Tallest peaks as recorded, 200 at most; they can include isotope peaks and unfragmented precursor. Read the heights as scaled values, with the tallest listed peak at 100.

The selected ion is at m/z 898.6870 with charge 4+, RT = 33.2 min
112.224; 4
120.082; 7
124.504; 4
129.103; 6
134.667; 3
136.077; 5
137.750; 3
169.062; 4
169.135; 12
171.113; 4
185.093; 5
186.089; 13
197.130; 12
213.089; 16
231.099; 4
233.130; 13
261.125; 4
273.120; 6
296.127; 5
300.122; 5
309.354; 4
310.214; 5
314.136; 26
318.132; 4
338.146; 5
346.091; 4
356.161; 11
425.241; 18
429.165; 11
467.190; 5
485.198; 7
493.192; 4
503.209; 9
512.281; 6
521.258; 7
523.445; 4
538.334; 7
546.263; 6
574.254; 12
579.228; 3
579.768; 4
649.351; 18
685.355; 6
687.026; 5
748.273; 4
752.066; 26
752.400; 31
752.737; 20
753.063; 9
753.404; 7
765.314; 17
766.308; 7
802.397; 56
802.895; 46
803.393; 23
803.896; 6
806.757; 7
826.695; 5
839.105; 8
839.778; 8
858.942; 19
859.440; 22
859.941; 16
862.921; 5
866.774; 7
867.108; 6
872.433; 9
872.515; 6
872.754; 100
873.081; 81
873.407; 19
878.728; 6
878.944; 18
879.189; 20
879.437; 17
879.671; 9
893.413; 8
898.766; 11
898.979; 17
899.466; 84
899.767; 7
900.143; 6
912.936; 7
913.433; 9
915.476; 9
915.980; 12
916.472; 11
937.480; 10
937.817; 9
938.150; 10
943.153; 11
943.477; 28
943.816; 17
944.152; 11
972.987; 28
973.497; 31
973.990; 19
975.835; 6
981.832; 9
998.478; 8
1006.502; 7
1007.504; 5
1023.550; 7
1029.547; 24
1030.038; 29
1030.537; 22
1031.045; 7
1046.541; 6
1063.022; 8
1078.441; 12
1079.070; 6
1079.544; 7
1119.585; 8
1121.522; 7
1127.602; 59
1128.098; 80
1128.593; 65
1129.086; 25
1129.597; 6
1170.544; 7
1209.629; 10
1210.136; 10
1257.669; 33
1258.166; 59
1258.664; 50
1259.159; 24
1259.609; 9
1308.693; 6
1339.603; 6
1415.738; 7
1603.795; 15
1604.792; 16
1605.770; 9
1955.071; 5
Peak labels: y5 at 521.258 | y5 2+ at 261.125 | y6 at 649.351 | y8 at 893.413 | y9 at 1006.502 | y10 at 1121.522 | y14 at 1603.795 | y14 2+ at 802.397 | y15 2+ at 858.942 | y16 2+ at 915.476 | y17 2+ at 972.987 | y18 2+ at 1029.547 | y19 2+ at 1079.070 | y20 2+ at 1127.602 | y20 3+ at 752.066 | y22 2+ at 1257.669 | y25 3+ at 943.153 | b2 at 186.089 | b3 at 273.120 | b5 at 503.209 | b7 at 765.314 | b10 at 1078.441 | b2-NH3 at 169.062 | b4-H2O at 356.161 | b5-H2O at 485.198 | b7-NH3 at 748.273 | int. PDT-H2O at 296.127 | int. STE-H2O at 300.122 | int. PVI at 310.214 | int. PDT at 314.136 | int. STE at 318.132 | int. PVID at 425.241 | int. DPDT at 429.165 | int. PDTPY at 574.254 | Imm-F at 120.082 | Imm-Y at 136.077 | y20 3+ isotope at 752.400 | y20 3+ 2nd isotope at 752.737 | y14 2+ isotope at 802.895 | y14 2+ 2nd isotope at 803.393 | y14 2+ 3rd isotope at 803.896 | y15 2+ isotope at 859.440 | y15 2+ 2nd isotope at 859.941 | y16 2+ isotope at 915.980 | y17 2+ isotope at 973.497 | y17 2+ 2nd isotope at 973.990 | y9 isotope at 1007.504 | y20 2+ isotope at 1128.098 | y20 2+ 2nd isotope at 1128.593 | y20 2+ 3rd isotope at 1129.086 | y22 2+ isotope at 1258.166 | y22 2+ 2nd isotope at 1258.664 | y22 2+ 3rd isotope at 1259.159 | y14 isotope at 1604.792
Candidates:
1) ANSTEFDPDTPYPVIDILPEQKDIEDKGGTMR, very high
Calculated monoisotopic mass: 3590.7087 Da
Error: +2.8 ppm
Explained intensity: 53%
Backbone bonds with an ion: 17 of 31
Taxon: Acididesulfobacillus acetoxydans
Order taken from the database: A1-N2, T4-E5, F6-D7, P8-T10, P11-Y12, P19-K22, E25-D26, G28-R32

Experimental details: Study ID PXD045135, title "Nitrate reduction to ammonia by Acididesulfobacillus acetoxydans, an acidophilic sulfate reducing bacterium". Sample: Acididesulfobacillus acetoxydans. Recorded for this sample: strain: DSM 29876; material: cells; medium: anoxic basal medium with glycerol and yeast extract; time: mid-exponential phase; treatment: sulfate as electron acceptor (20 mM sulfate). Proteins were subjected to digestion with trypsin. Acquisition: HCD on Orbitrap Exploris 480.